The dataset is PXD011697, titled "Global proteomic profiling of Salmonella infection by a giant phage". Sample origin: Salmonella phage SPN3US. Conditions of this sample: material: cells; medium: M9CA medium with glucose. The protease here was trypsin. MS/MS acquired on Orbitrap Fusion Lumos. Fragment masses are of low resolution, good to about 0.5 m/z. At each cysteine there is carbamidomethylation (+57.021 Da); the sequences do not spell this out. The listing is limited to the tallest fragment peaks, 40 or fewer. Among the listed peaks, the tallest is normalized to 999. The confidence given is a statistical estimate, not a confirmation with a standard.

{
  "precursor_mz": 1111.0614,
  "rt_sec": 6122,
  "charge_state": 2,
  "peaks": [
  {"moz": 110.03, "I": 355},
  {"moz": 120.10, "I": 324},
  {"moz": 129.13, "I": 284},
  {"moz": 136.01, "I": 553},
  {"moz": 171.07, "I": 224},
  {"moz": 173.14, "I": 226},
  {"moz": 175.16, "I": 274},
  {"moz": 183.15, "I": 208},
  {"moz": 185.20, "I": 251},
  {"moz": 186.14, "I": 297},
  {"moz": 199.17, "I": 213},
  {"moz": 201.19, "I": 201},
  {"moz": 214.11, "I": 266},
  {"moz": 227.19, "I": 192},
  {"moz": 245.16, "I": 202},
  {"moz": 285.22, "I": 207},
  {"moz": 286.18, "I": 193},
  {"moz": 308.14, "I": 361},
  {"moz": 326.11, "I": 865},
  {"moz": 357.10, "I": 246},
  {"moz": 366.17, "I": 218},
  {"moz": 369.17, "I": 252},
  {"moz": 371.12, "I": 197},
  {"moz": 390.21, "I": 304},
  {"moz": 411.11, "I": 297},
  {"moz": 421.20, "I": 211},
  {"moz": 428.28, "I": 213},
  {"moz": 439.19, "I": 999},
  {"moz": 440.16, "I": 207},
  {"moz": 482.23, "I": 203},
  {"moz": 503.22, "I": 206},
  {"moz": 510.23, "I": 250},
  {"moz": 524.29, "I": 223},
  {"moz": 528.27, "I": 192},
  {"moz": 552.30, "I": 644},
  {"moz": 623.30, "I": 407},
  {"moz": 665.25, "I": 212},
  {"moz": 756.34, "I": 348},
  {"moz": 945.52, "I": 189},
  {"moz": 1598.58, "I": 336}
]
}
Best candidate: TSHLLAPFPAAMIDTAFFDR (very likely)
Modified residues: none; Error: +2.0 ppm; Precursor neutral mass: 2220.108 Da; Order not shown by the fragments: T1-H3, P7-D14, T15-D19
Labelled peaks: 110.03 (Imm-H); 120.10 (Imm-F); 171.07 (b2-18); 175.16 (y1); 308.14 (b3-18); 326.11 (b3); 411.11 (a4); 421.20 (b4-18); 439.19 (b4); 440.16 (b4 iso1); 524.29 (a5); 552.30 (b5); 623.30 (b6); 756.34 (y6); 1598.58 (y14)